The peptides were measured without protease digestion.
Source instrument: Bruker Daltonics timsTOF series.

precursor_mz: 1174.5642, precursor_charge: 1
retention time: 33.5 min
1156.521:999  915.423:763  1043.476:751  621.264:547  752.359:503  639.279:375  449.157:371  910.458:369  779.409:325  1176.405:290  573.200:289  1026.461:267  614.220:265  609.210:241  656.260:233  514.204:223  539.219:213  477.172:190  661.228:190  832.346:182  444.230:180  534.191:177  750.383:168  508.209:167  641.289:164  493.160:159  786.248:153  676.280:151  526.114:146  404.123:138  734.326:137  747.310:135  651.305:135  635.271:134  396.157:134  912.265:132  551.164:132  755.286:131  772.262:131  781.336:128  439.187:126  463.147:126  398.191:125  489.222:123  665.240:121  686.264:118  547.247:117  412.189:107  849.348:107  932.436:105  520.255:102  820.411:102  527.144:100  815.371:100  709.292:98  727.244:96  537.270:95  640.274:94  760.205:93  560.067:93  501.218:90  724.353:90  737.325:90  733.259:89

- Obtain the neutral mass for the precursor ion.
  Take the m/z, subtract 1.00728, multiply what remains by 1, and you get 1173.557 Da.

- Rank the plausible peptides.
  1) TYMKDLYQL, probability 99%

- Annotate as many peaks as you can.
  779.409 y6, 910.458 y7, 396.157 b3, 639.279 b5, 752.359 b6, 915.423 b7, 1043.476 b8, 621.264 b5-H2O, 1026.461 b8-NH3, 640.274 b5 13C

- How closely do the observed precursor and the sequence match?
  Calculated m/z: 1174.5813; error: -14.5 ppm.

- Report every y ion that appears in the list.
  y6 and y7.

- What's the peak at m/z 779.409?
  m/z 779.409 is labelled y6, which refers to the last 6 residues (KDLYQL), charge 1+.